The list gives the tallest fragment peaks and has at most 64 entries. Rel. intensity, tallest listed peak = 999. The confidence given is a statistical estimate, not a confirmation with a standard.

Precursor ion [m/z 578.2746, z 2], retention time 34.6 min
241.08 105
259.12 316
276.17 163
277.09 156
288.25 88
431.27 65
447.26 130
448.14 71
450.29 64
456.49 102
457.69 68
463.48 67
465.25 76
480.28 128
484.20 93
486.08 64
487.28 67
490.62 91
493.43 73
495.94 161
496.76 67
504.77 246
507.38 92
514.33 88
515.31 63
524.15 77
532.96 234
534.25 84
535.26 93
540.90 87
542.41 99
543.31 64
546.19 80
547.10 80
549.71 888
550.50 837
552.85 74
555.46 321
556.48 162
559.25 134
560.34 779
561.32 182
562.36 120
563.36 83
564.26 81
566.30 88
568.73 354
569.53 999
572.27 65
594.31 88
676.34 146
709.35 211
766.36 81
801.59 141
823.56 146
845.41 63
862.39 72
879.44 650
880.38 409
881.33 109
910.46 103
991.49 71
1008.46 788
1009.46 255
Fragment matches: y2 +EE at 277.09, y4 +GL at 447.26, y6 +ND at 676.34, y8 +GF at 880.38, y9 +K at 1008.46, b2 +FK at 276.17, b4 +GF at 480.28, b5 +N at 594.31, b6 +D at 709.35, b7 +G at 766.36, b8 +L at 879.44, a5 at 566.30, b2-NH3 or y2-H2O at 259.12, y9 2+ or b9 2+ at 504.77, precursor-H2O 2+ at 569.53, y8 M+1 at 881.33, y9 M+1 at 1009.46
Peptide call: FKGFNDGLEE - probable
Elemental formula: C52H74N12O18
Monoisotopic mass: 1154.5244 Da
Mass error: +8.9 ppm
Backbone bonds with an ion: 7 of 9

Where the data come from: Recorded for this sample: run type: standard; material: synthetic tryptic peptide pool. The spectra come from Orbitrap Fusion ETD, and fragmentation was by CID. The fragment scans are low resolution (about ±0.5 m/z). Sample: chemically synthesised peptides.